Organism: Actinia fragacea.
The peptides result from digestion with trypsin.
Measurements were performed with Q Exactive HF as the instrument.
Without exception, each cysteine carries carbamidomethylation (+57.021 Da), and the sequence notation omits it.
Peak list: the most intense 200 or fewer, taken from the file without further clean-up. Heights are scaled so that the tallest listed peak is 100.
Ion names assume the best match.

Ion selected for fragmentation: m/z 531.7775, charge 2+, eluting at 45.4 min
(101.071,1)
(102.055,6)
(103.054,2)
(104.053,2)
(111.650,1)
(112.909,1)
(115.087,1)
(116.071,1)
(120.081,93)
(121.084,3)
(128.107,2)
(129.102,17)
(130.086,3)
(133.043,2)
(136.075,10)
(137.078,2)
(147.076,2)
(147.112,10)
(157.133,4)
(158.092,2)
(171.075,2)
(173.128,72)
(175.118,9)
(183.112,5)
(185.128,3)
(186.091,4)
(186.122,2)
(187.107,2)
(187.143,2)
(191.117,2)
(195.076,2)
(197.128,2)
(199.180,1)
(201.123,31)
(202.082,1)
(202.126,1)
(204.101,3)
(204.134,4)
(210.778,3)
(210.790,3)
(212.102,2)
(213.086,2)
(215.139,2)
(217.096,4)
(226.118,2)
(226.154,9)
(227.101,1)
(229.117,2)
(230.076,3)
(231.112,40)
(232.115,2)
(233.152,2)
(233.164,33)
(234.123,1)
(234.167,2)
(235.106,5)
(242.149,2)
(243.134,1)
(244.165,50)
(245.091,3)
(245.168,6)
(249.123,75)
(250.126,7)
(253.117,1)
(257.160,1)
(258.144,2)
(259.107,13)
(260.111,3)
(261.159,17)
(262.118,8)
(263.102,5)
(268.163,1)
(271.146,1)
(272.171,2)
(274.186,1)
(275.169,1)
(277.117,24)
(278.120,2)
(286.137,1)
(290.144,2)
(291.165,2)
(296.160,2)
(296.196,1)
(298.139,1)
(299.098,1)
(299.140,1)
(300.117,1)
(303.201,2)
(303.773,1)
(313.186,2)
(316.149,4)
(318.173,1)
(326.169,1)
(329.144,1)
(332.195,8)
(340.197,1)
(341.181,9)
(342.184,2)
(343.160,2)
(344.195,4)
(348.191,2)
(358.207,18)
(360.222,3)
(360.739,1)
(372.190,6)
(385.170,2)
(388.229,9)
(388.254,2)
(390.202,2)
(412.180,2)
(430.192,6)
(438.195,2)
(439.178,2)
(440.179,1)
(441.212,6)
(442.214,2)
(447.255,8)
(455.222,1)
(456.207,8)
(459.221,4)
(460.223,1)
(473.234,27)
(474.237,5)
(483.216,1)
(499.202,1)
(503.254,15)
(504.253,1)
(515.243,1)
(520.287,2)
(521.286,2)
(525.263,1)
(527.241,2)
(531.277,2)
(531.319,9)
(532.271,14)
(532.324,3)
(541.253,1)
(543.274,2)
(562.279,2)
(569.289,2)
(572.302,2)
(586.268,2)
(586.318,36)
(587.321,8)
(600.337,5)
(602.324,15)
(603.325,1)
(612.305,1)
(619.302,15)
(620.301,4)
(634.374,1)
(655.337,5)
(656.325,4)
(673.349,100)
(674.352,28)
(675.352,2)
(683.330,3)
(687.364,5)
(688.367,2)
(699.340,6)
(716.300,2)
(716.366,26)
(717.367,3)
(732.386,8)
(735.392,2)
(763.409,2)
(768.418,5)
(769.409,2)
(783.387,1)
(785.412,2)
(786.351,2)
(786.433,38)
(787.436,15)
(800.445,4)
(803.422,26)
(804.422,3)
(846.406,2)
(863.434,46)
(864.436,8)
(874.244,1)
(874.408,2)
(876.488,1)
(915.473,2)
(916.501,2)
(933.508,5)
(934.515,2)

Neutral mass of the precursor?
1061.540 Da, the result of (m/z minus 1.00728) times 2.

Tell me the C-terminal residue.
K = lysine.

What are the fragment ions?
147.112 [y1]; 244.165 [y2]; 358.207 [y3]; 473.234 [y4]; 586.318 [y5]; 673.349 [y6]; 786.433 [y7]; 933.508 [y8]; 277.117 [b2]; 390.202 [b3]; 129.102 [y1-H2O]; 130.086 [y1-NH3]; 226.154 [y2-H2O]; 340.197 [y3-H2O]; 341.181 [y3-NH3]; 455.222 [y4-H2O]; 456.207 [y4-NH3]; 569.289 [y5-NH3]; 655.337 [y6-H2O]; 656.325 [y6-NH3]; 768.418 [y7-H2O]; 769.409 [y7-NH3]; 259.107 [b2-H2O]; 372.190 [b3-H2O]; 459.221 [b4-H2O]; 572.302 [b5-H2O]; 102.055 [a1]; 249.123 [a2]; 173.128 [int. LS-CO]; 183.112 [int. LS-H2O]; 201.123 [int. LS]; 202.082 [int. DN-CO]; 212.102 [int. NP]; 229.117 [int. LD]; 230.076 [int. DN]; 233.164 [int. FL-CO]; 261.159 [int. FL]; 298.139 [int. SLD-H2O]; 316.149 [int. SLD]; 343.160 [int. LDN]; 348.191 [int. FLS]; 430.192 [int. SLDN]; 120.081 [Imm-F]; 121.084 [Imm-F M+1]; 202.126 [int. LS M+1]; 234.167 [int. FL-CO M+1]; 245.168 [y2 M+1]; 250.126 [a2 M+1]; 260.111 [b2-H2O M+1]; 278.120 [b2 M+1]; 342.184 [y3-NH3 M+1]; 460.223 [b4-H2O M+1]; 474.237 [y4 M+1]; 587.321 [y5 M+1]; 674.352 [y6 M+1]; 675.352 [y6 M+2]; 787.436 [y7 M+1]; 934.515 [y8 M+1]

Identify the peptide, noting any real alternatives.
EFLSLDNPK
Certainty: 0.99